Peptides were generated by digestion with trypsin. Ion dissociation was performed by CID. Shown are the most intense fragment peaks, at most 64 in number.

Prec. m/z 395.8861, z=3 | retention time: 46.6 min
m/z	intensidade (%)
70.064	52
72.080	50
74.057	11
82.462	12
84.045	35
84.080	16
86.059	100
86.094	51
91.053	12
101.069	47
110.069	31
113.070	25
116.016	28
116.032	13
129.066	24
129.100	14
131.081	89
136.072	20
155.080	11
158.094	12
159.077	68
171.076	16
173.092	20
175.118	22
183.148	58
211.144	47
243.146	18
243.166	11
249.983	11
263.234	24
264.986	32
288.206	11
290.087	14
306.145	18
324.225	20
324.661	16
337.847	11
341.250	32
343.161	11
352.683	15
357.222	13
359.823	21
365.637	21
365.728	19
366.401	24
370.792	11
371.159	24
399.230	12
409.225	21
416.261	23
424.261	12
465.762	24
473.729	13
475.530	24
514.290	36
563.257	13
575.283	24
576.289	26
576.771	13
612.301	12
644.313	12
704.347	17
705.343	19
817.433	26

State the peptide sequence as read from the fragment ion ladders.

The neutral mass is 1184.636 Da for the 3+ precursor at m/z 395.8861.

y ions, from the C-terminus, starting at water plus a proton (19.018):
y1 175.118: +156.100 = R
y2 288.206: +113.088 = L/I
y3 416.261: +128.055 = Q
y4 576.289: +160.028 = C(+57.02)
y5 704.347: +128.058 = Q
y6 817.433: +113.086 = L/I
Step from the last y ion to MH+: 368.21 = a gap of unknown composition

These singly charged ions give only part of the sequence: <368.21>LQC(cam)QLR. Each L may be isoleucine.

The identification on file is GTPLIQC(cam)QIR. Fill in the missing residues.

GTPL weighs 368.206, for the gap of 368.21.
The whole peptide comes to 1184.634 Da, against 1184.636 measured.

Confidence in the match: 99%
Assigned peaks:
mz,ion
175.118,y1
288.206,y2
416.261,y3
576.289,y4
704.347,y5
352.683,y5 2+
817.433,y6
409.225,y6 2+
465.762,y7 2+
514.290,y8 2+
159.077,b2
158.094,y1-NH3
399.230,y3-NH3
131.081,a2
70.064,Imm-P
84.045,Imm-Q-NH3
86.094,Imm-L/I